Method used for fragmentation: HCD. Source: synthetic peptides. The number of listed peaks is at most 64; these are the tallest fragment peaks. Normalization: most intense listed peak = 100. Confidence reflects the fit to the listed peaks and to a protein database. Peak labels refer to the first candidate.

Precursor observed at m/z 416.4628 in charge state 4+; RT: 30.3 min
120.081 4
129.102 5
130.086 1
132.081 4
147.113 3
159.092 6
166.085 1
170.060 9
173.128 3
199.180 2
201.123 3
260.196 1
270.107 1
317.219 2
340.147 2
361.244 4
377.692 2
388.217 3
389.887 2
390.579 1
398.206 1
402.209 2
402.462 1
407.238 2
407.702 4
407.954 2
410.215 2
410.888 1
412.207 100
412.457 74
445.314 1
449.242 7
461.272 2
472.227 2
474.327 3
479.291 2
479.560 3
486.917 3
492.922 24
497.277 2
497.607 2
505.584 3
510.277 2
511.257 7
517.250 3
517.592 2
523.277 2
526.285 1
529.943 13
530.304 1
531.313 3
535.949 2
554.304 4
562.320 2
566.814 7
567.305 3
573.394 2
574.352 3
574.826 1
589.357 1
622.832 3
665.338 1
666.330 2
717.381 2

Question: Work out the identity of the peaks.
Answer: {"y1 +K": 147.113, "y2 +L": 260.196, "y3 +G": 317.219, "y4 +K": 445.314, "y5 +E": 574.352, "y8^2 +FTV": 461.272, "y10^2 +GE": 554.304, "y11^2 +H": 622.832, "y12^3 +T": 449.242, "y13^3 +M": 492.922, "y1-H2O": 129.102, "y1-NH3": 130.086, "precursor-NH3^4": 412.207, "internal TV-CO": 173.128, "internal TV": 201.123, "immonium F": 120.081, "immonium W": 159.092, "precursor-NH3^4 13C": 412.457}

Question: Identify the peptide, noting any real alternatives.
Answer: WMTHGEFTVEKGLK
Assignment confidence: high

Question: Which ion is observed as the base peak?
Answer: Ion precursor-NH3^4 is the peak at m/z 412.207: the whole peptide after loss of ammonia.

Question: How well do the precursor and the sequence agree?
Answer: Theory gives m/z 416.4632; the error is then -0.9 ppm.